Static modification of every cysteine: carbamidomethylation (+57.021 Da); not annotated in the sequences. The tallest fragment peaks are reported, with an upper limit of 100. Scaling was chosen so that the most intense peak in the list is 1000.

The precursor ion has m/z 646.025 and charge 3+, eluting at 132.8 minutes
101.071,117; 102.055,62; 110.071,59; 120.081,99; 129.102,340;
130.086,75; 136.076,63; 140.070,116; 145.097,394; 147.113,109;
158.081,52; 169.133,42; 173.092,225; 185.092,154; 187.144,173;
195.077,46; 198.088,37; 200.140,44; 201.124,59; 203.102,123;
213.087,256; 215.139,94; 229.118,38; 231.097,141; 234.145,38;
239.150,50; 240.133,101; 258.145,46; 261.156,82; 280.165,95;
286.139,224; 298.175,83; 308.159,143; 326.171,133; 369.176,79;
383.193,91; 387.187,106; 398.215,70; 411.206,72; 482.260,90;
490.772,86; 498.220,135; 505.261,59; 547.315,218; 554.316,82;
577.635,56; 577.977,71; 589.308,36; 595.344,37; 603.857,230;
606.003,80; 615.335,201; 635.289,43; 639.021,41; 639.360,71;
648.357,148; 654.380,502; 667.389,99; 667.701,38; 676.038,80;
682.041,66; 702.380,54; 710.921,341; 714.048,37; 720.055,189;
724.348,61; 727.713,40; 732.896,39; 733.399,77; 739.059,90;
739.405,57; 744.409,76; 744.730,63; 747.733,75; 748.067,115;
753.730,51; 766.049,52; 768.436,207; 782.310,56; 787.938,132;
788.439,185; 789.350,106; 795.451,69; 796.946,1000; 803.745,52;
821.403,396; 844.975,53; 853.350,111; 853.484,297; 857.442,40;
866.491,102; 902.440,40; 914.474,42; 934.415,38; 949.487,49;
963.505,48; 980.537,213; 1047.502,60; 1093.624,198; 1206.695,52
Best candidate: ETIGDLTILNAQLRHGGK [firm]
Modifications: none
Elemental formula: C83H142N26O27
Matched intensity: 56%
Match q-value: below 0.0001
Source protein: Contactin-2 (CNTN2, Q02246)
Location: 567-584
Protein's organism: Homo sapiens
Order taken from the database: E1-T2, Q12-L13
Ion assignments:
101.071  imm. Q
102.055  a1
110.071  imm. H
129.102  y1-18
130.086  y1-17
147.113  y1
187.144  int TI-28
201.124  int DL-28
203.102  a2
213.087  b2-18
215.139  int TI
229.118  int DL
231.097  b2
261.156  y3
286.139  int IGD
326.171  b3-18
383.193  b4-18
387.187  int TIGD
398.215  y4
482.260  y9-17^2
490.772  y9^2
498.220  b5-18
547.315  y10^2
554.316  y5
595.344  y11-17^2
603.857  y11^2
654.380  y12^2
710.921  y13^2
768.436  y14^2
787.938  y15-18^2
788.439  y15-17^2
795.451  y7
796.946  y15^2
844.975  y16-17^2
853.484  y16^2
866.491  y8
963.505  y9-17
980.537  y9
1093.624  y10
1206.695  y11

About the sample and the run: Organism: Homo sapiens. Sample details: material: brain; extract: sarkosyl-insoluble fraction; clinical group: Parkinson's disease; method: label-free LC-MS/MS, Q Exactive Plus. The proteins were cleaved with trypsin. Tandem mass spectra were obtained by HCD.